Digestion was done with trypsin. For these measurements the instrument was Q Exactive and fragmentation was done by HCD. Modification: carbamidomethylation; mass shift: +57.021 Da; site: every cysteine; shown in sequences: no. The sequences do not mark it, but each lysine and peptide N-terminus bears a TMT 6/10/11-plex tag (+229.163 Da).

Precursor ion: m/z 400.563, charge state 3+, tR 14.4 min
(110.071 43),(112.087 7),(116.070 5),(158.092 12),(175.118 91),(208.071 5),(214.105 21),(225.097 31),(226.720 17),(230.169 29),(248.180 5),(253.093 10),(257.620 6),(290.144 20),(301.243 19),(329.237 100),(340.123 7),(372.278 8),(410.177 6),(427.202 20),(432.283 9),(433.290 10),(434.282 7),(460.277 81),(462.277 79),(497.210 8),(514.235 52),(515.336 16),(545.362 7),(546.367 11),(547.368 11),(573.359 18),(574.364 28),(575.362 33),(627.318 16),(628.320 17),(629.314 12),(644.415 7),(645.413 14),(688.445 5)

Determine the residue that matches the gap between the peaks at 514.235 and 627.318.
The two peaks differ by 113.083; this matches leucine or isoleucine (L/I), residue mass 113.084.

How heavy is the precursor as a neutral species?
The expression (m/z − 1.00728) × 3 evaluates to 1198.667 Da.

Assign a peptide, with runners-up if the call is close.
- VMILSHDR (very high)

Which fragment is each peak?
110.071 [imm(H)], 112.087 [imm(R-NH3)], 158.092 [y1-NH3], 175.118 [y1], 214.105 [y3^2], 225.097 [internal SH], 230.169 [intact tag], 253.093 [internal HD], 257.620 [y4^2], 290.144 [y2], 301.243 [a1], 329.237 [b1], 340.123 [internal SHD], 410.177 [y3-NH3], 427.202 [y3], 432.283 [a2], 460.277 [b2], 497.210 [y4-NH3], 514.235 [y4], 545.362 [a3], 573.359 [b3], 627.318 [y5]

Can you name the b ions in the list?
b1, b2 and b3.